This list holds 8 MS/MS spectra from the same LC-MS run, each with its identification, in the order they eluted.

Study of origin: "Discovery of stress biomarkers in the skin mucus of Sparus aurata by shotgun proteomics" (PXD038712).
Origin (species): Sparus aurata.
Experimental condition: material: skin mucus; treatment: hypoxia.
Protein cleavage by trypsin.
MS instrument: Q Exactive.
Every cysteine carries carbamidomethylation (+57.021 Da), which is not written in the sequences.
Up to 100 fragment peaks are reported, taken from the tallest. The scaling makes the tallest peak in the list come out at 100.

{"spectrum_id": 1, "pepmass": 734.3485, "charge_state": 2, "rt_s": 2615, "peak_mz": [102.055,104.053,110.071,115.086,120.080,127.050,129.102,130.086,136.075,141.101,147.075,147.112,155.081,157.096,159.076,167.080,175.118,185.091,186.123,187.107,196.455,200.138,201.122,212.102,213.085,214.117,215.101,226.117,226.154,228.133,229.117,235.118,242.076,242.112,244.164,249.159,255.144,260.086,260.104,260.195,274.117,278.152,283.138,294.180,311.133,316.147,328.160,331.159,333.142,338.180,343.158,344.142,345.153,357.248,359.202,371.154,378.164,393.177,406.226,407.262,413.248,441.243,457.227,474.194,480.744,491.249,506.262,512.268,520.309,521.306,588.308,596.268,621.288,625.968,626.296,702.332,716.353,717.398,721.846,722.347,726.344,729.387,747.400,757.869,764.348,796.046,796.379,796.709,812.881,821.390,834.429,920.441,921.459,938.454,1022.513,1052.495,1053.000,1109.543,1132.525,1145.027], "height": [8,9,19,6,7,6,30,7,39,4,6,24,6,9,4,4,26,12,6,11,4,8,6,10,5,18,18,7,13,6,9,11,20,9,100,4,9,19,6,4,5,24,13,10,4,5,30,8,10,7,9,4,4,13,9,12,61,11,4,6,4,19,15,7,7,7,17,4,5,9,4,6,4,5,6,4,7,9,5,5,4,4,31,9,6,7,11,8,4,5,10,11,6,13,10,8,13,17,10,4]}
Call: GSDVSTSSPPFSATK
Conf.: probable
Formula: C62H98N16O25 | Share of listed intensity explained: 17%
Labelled peaks:
immonium F	120.080
b2-H2O	127.050
y1-H2O	129.102
y1-NH3	130.086
y1	147.112
b3-H2O	242.076
b3	260.086
y4	406.226
y7-H2O	729.387
y7	747.400
y8	834.429
y9	921.459
y10	1022.513
y11	1109.543

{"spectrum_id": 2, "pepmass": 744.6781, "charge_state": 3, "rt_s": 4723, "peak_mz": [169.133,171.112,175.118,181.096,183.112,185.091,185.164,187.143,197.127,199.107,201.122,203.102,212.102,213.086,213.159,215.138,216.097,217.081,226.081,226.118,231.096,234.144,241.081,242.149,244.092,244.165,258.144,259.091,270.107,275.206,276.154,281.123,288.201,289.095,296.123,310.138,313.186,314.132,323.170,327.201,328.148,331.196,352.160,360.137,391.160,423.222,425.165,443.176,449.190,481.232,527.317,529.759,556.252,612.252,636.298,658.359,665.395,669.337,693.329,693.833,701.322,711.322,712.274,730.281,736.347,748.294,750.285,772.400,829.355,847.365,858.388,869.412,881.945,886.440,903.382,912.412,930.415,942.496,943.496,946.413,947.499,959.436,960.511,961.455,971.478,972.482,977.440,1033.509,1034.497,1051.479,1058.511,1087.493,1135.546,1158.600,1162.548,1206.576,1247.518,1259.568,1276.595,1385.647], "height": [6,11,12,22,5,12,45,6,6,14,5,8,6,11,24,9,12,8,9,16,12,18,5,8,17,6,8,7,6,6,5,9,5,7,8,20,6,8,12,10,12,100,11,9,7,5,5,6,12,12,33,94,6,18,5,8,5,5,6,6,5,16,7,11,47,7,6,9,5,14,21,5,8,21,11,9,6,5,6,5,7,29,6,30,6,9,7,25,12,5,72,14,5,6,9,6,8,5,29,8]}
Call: ETTEESAVPTEPPQPSEFEK
Conf.: probable
Formula: C96H146N22O39 | Share of listed intensity explained: 33%
Labelled peaks:
a2	203.102
b2-H2O	213.086
b2	231.096
y2-H2O	258.144
y2	276.154
internal-PTE-H2O	310.138
b3-H2O	314.132
internal-PPQ	323.170
internal-PTE	328.148
internal-TEE	360.137
y3	423.222
b4-H2O	443.176
y8++	481.232
y9++	529.759
internal-PPQPSE	636.298
y12++	693.329
y12++ isotope	693.833
b7-H2O	730.281
y6	736.347
b7	748.294
b8-H2O	829.355
b8	847.365
y8	961.455
y9	1058.511
y12	1385.647
Looks chimeric with: LVNEFNNMPVPSK (2+, m/z 744.88): b2 213.159, y2 234.144, b3 327.201, y3 331.196, y5 527.317, y6 658.359, y7 772.400, y8 886.440, y9 1033.509, y10 1162.548, y11 1276.595

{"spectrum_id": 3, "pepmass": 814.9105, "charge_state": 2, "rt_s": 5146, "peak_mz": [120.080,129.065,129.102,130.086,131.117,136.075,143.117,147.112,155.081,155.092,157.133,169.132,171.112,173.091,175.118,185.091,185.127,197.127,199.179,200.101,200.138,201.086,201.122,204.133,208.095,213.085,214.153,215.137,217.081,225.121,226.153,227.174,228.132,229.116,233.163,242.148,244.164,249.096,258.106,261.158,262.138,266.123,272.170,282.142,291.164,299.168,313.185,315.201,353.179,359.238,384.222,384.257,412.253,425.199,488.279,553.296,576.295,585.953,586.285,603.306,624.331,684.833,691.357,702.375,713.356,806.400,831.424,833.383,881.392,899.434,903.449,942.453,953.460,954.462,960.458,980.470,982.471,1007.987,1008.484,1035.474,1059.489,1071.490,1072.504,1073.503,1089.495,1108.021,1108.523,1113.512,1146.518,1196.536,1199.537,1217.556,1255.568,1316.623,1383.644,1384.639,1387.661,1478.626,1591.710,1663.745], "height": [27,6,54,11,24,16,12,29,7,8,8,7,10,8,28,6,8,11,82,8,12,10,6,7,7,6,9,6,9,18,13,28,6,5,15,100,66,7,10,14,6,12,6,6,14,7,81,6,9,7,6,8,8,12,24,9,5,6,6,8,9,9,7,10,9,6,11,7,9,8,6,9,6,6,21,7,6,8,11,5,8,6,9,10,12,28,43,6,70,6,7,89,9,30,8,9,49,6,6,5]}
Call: LQAVAGEEEVDEALR
Conf.: secure
Formula: C68H113N19O27 | Share of listed intensity explained: 41%
Labelled peaks:
y1	175.118
a2	214.153
b2-NH3	225.121
internal-VAG	228.132
b2	242.148
internal-AGE	258.106
internal-QAV	299.168
b3	313.185
y3	359.238
a4	384.257
b4	412.253
y4	488.279
y5-NH3	586.285
y5	603.306
y6	702.375
y8-H2O	942.453
y8	960.458
b10-H2O	1008.484
y9-H2O	1071.490
y9	1089.495
y10	1146.518
y11-H2O	1199.537
y11	1217.556
y12	1316.623
y13	1387.661

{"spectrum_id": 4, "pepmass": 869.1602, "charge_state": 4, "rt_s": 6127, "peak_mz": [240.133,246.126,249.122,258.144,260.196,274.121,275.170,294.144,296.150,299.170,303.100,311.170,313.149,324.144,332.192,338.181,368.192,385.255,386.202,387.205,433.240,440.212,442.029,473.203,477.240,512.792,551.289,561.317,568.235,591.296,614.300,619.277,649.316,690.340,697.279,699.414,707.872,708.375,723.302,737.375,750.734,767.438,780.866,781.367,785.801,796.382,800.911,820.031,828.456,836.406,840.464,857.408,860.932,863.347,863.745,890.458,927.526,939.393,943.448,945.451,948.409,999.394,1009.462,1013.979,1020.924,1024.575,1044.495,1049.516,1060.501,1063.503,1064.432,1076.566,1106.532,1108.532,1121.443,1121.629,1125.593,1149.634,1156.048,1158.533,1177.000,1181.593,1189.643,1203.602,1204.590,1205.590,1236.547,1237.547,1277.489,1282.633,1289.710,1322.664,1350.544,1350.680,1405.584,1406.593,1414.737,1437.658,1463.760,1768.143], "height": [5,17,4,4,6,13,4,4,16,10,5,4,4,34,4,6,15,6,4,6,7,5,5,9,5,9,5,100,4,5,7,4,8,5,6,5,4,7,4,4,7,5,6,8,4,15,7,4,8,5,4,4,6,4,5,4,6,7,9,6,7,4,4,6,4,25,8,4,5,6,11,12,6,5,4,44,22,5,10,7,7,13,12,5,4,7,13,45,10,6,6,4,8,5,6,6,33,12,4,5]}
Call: SHLDDESTNYDKPPYDYSPQPPVESNLPLR
Conf.: secure
Formula: C153H225N39O54 | Share of listed intensity explained: 33%
Labelled peaks:
internal-SPQ	313.149
b3	338.181
y3	385.255
internal-PPYD	473.203
y9++	512.792
y10++	561.317
b5	568.235
b6	697.279
y6	699.414
internal-PPYDYS	723.302
y7	828.456
y8	927.526
b16++	939.393
b9	999.394
b17++	1020.924
y9	1024.575
b18++	1064.432
y10	1121.629
p+++	1158.533
b20++	1177.000
b11	1277.489
b12	1405.584
b12 isotope	1406.593
Looks chimeric with: NAISLPYLNDEDTNR (2+, m/z 867.92): b3 299.170, b4 386.202, y7 863.347, y10 1236.547

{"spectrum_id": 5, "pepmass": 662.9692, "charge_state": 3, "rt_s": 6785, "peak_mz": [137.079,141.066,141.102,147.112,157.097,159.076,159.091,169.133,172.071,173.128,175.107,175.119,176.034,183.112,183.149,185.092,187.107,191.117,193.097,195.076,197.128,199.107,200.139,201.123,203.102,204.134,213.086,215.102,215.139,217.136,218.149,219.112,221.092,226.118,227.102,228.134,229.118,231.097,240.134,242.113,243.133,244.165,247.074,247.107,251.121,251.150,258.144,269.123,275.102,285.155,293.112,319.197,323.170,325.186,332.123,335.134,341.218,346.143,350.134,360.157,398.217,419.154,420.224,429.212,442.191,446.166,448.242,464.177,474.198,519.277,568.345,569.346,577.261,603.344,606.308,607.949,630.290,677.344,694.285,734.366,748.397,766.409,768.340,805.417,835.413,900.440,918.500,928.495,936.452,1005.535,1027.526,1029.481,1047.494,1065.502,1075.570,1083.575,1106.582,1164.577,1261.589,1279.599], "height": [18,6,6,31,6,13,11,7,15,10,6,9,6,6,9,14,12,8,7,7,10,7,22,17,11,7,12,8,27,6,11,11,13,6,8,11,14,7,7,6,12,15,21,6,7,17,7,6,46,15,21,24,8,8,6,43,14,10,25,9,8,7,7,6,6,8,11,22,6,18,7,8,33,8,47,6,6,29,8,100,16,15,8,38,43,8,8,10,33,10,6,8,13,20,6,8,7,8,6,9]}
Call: (+42.01)-SYGNIMDVETTGASAETAK
Conf.: secure
Formula: C82H131N21O34S | Share of listed intensity explained: 62%
Labelled peaks:
internal-TG-H2O	141.066
y1	147.112
internal-TG	159.076
internal-GN	172.071
internal-TT-CO	175.107
internal-TT-H2O	185.092
internal-DV-CO	187.107
internal-YG-CO	193.097
y2-H2O	200.139
y2-NH3	201.123
internal-TT	203.102
internal-ET-H2O	213.086
internal-DV	215.102
y2	218.149
internal-YG	221.092
internal-NI	228.134
internal-VE	229.118
internal-ET	231.097
internal-MD	247.074
b2-H2O	275.102
internal-GNI	285.155
b2	293.112
y3	319.197
b3-H2O	332.123
internal-YGN	335.134
internal-MDV	346.143
b3	350.134
internal-IMD	360.157
b4-H2O	446.166
y4	448.242
b4	464.177
internal-NIMD	474.198
y5	519.277
b5	577.261
y6	606.308
y7	677.344
y8	734.366
y9	835.413
y10	936.452
y11-H2O	1047.494
y11	1065.502
y12	1164.577
y13-H2O	1261.589
y13	1279.599
Looks chimeric with: FATSLGPELSRF (2+, m/z 662.85): b2 219.112, y6 748.397, y7 805.417, y8 918.500, y9 1005.535, y10 1106.582

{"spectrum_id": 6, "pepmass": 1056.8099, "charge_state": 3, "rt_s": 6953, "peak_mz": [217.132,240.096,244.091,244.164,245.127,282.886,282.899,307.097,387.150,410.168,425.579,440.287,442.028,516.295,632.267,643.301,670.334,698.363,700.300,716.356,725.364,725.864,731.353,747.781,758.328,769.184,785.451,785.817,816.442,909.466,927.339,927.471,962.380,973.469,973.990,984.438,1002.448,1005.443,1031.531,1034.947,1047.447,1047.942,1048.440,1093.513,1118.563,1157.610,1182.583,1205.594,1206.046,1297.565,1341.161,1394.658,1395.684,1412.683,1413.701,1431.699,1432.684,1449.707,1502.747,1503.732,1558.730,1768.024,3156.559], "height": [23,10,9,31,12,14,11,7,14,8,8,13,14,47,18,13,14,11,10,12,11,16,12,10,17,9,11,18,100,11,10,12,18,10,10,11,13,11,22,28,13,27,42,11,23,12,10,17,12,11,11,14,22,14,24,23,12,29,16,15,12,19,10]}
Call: VNATGEADPFGSQDGGTDPFSSSQPSSDLAVK
Conf.: probable
Formula: C133H202N36O54 | Share of listed intensity explained: 35%
Labelled peaks:
internal-PSSD	387.150
internal-PFGSQD	632.267
b7	643.301
y14-H2O++	716.356
y14++	725.364
y14++ isotope	725.864
b8	758.328
y8	816.442
y9-NH3	927.471
b10-H2O	984.438
b10	1002.448
y10	1031.531
y11	1118.563
y12	1205.594
y24++	1206.046
y14-H2O	1431.699
y14-NH3	1432.684
y14	1449.707

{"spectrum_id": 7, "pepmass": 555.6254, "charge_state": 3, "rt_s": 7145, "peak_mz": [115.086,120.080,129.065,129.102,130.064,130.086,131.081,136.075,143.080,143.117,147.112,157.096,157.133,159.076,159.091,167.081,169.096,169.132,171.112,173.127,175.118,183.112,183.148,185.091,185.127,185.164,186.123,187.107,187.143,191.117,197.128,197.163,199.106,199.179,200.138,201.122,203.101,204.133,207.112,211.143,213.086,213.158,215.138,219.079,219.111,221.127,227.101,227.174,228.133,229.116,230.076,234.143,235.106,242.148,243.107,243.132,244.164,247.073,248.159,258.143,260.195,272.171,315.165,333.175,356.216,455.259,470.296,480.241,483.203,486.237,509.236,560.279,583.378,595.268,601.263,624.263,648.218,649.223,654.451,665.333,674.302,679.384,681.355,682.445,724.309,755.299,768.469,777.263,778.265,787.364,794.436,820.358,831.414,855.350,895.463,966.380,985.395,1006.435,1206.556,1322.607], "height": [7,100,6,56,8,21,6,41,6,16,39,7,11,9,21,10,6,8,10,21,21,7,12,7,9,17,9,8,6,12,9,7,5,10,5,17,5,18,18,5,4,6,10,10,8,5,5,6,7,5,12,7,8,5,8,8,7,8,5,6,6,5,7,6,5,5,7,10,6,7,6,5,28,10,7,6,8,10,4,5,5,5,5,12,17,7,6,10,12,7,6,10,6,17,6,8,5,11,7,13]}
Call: KVELLVQMEDFEGK
Conf.: secure
Formula: C74H121N17O24S | Share of listed intensity explained: 36%
Labelled peaks:
immonium F	120.080
y1-H2O	129.102
y1-NH3	130.086
y1	147.112
y2-H2O	186.123
y2-NH3	187.107
y2	204.133
b2-NH3	211.143
y3-H2O	315.165
y3	333.175
internal-ELL	356.216
b4	470.296
y4	480.241
y8-H2O++	483.203
b5	583.378
y5	595.268
a6	654.451
b6	682.445
y6	724.309
y7	855.350
y8-NH3	966.380
Looks chimeric with: MDNVSLWMEHFEK (3+, m/z 555.92): b2 247.073, y4 560.279, y6 820.358, y7 1006.435, y9 1206.556

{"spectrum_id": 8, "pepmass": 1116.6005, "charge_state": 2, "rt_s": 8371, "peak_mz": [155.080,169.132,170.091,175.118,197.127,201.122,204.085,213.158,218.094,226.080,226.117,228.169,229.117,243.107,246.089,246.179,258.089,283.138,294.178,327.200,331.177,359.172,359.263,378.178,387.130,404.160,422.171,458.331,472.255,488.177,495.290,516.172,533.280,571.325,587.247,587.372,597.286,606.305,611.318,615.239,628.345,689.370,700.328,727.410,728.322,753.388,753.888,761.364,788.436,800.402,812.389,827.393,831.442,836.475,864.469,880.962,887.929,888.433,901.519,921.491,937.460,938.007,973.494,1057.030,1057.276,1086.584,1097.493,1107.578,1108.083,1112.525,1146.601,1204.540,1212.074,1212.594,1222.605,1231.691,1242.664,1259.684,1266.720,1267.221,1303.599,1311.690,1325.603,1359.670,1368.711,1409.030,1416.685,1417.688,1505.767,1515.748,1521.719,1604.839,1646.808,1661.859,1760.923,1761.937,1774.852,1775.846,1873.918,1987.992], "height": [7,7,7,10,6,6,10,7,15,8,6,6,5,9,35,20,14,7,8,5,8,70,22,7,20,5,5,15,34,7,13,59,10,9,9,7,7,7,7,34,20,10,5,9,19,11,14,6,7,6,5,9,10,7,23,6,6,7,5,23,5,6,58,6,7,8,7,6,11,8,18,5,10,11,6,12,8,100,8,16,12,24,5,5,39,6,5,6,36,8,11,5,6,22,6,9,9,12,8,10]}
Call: NMLLVGVHGPQIPCEEVLVK
Conf.: secure
Formula: C99H166N26O28S2 | Share of listed intensity explained: 72%
Labelled peaks:
internal-GP	155.080
internal-EV-CO	201.122
internal-LV	213.158
a2	218.094
internal-PQ	226.117
y2-H2O	228.169
internal-EV	229.117
b2	246.089
y2	246.179
internal-PC	258.089
internal-GPQ	283.138
a3	331.177
b3	359.172
y3	359.263
internal-PCE	387.130
y4	458.331
b4	472.255
internal-PCEE	516.172
b5	571.325
y5	587.372
b6-NH3	611.318
internal-PCEEV	615.239
b6	628.345
b7	727.410
internal-PCEEVL	728.322
y13++	753.388
y13++ isotope	753.888
a8	836.475
b8	864.469
y16++	880.962
b16++	887.929
b16++ isotope	888.433
b9	921.491
b17++	937.460
y8	973.494
y9	1086.584
p-H2O++	1107.578
p-NH3++	1108.083
b11	1146.601
a12	1231.691
b12-NH3	1242.664
b12	1259.684
y11	1311.690
y12	1368.711
y13	1505.767
y14	1604.839
y15	1661.859
y16	1760.923
y16 isotope	1761.937
b16	1774.852
b16 isotope	1775.846
b17	1873.918